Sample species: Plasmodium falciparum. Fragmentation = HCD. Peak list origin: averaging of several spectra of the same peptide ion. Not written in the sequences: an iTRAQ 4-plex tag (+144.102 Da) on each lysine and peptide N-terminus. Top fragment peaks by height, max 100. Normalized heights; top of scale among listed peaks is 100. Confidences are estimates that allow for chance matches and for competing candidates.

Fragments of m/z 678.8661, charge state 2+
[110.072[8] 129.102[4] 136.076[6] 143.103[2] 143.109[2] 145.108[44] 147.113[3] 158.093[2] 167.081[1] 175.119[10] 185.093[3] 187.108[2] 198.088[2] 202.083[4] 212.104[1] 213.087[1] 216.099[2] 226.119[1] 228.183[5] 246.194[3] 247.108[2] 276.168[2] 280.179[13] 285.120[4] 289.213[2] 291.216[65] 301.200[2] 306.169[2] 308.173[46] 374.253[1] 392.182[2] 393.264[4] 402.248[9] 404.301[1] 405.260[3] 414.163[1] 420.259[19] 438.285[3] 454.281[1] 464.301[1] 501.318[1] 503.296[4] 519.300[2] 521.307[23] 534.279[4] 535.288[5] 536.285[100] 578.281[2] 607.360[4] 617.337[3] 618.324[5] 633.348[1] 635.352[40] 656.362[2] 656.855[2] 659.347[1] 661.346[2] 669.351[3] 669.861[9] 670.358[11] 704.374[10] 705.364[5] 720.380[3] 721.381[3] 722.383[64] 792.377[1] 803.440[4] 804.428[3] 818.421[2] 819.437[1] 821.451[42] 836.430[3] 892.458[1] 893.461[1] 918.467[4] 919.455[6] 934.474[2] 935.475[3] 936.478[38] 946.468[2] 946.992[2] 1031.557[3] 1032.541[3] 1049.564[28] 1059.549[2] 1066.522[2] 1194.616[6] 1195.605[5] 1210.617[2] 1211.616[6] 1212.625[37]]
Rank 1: YIDVSNTEK (very strong, 99%)
Molecular formula: C54[13C]6H97N13[15N]2O20
Calculated mass: 1355.7176 Da
Bond coverage: 8 of 8
Order not shown by the fragments: none
Explained peaks:
immonium Y 136.076
intact tag 145.108
int. VS 187.108
int. NT-H2O 198.088
int. SN 202.083
int. NT 216.099
a1 280.179
y1 291.216
b1 308.173
a2 393.264
y2-H2O 402.248
y2 420.259
y3-H2O 503.296
y3 521.307
b3 536.285
a4 607.360
b4-H2O 617.337
y4-NH3 618.324
b4 635.352
precursor-H2O^2 669.861
precursor-NH3^2 670.358
b5-H2O 704.374
b5 722.383
y6-H2O 803.440
y6-NH3 804.428
b6-H2O 818.421
b6-H2O isotope 819.437
y6 821.451
b6 836.430
y7-H2O 918.467
y7 936.478
y8-H2O 1031.557
y8-NH3 1032.541
y8 1049.564
b8 1066.522